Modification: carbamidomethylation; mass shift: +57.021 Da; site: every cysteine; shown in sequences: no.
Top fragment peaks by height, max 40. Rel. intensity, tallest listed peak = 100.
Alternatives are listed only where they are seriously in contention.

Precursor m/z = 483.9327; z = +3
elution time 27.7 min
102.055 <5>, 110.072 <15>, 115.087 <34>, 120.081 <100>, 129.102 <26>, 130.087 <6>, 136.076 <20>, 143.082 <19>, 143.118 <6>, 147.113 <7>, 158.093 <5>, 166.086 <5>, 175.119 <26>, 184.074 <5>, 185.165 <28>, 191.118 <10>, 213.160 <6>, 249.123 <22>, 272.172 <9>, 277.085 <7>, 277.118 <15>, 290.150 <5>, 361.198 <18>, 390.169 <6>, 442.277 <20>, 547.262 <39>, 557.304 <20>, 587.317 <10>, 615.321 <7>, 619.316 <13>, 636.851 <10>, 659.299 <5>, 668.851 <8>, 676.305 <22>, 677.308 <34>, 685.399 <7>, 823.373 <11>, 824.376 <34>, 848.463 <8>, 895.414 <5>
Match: IVM[Oxidation]ELYKDAVPR
Confidence: near certain, 99%
Molecular formula: C65H108N16O19S
Matched intensity: 31%
Backbone bonds with an ion: 8 of 11
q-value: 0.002
Order taken from the database: M3-L5, A9-V10
Fragment matches: y1+ (175.119), y2+ (272.172), y4+ (442.277), y5+ (557.304), y6+ (685.399), y7+ (848.463), y10++ (619.316), y11++ (668.851), b2+ (213.160), y1-NH3+ (158.093), y10-CH4SO++ (587.317), y11-CH4SO++ (636.851), a2+ (185.165), int. M[Oxidation]EL (390.169), immonium E (102.055), immonium Y (136.076)

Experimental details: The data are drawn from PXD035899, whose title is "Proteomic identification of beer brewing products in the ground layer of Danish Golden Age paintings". Sample conditions: material: painting ground layer (canvas). The sample was digested using trypsin. Fragmentation was carried out by HCD, with Q Exactive HF as the instrument.